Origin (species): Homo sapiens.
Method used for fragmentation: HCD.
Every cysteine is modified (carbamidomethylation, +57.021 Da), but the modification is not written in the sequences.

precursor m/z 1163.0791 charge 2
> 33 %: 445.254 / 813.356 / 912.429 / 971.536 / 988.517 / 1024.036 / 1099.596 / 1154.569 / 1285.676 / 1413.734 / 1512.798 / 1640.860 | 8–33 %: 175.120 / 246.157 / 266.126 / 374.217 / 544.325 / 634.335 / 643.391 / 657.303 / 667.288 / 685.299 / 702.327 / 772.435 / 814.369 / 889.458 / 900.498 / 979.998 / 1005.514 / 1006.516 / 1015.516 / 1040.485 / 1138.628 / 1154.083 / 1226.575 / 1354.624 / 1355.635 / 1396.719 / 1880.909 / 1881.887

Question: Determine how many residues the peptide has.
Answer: Its length is 20 residues.

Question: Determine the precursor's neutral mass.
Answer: Neutral mass: 2324.144 Da; formula: (m/z − 1.00728) × 2.

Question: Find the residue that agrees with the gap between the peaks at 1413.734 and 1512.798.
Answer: Peak-to-peak difference 99.064; matches valine (V), residue mass 99.068.

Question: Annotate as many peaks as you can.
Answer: 175.120 is y1+ +R, 246.157 is y2+ +A, 374.217 is y3+ +Q, 445.254 is y4+ +A, 544.325 is y5+ +V, 643.391 is y6+ +V, 772.435 is y7+ +E, 900.498 is y8+ +Q, 971.536 is y9+ +A, 1099.596 is y10+ +Q, 1285.676 is y11+ +W, 1413.734 is y12+ +Q, 1512.798 is y13+ +V, 1640.860 is y14+ +Q, 889.458 is y15++ +H, 988.517 is y17++ +PT, 1024.036 is y18++ +A, 685.299 is b6+, 813.356 is b7+ +Q, 912.429 is b8+ +V, 1040.485 is b9+ +Q, 1226.575 is b10+ +W, 1354.624 is b11+ +Q, 1880.909 is b16+, 634.335 is y11-H2O++, 1396.719 is y12-NH3+, 979.998 is y17-NH3++, 1015.516 is y18-NH3++, 667.288 is b6-H2O+, 657.303 is a6+, 1154.083 is prec-H2O++, 1154.569 is prec-NH3++, 266.126 is internal HQ, 1355.635 is b11+ M+1

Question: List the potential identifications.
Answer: YDAPTHQVQWQAQEVVAQAR
How sure: 99%
Next best: nothing close